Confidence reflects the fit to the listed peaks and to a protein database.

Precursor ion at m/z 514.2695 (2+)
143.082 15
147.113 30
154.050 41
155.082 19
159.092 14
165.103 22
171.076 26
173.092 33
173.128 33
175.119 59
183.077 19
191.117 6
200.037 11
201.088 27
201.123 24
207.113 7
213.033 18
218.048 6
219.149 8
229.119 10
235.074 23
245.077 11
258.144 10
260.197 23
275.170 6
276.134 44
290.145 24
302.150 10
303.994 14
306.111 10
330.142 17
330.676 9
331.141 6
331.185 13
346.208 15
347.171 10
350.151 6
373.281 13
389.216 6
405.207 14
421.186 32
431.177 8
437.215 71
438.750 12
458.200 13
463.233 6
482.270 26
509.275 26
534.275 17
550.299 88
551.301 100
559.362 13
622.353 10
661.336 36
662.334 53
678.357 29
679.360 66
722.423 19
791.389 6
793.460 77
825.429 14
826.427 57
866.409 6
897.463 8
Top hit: SM[Oxidation]AYWILK
ID confidence: 0.90
PTMs: oxidation on M2; Mass error: +3.5 ppm; Explained intensity: 18%; Backbone bonds with an ion: 6 of 7; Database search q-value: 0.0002; Source protein: Cathepsin W (CTSW, F1MHV4); Observed mass: 1026.524 Da
Fragment matches: 793.46: y6, 147.11: y1, 171.08: b2-CH4SO, 482.27: precursor-CH4SO++, 235.07: b2, 260.20: y2, 722.42: y5, 159.09: imm. W, 559.36: y4, 373.28: y3, 306.11: b3
Likely co-fragmented peptide: EAFQLFDR [z=2] - 175.12: y1, 201.09: b2, 290.15: y2, 437.22: y3, 550.30: y4, 678.36: y5, 825.43: y6

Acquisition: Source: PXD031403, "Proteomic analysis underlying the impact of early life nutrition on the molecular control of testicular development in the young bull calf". Sampled organism(s): Bos taurus. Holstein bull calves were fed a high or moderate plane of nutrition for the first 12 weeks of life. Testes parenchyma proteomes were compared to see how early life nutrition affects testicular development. Sample conditions: material: testes parenchyma. Enzyme used for proteolysis: trypsin. Run on Q Exactive, fragmented with HCD.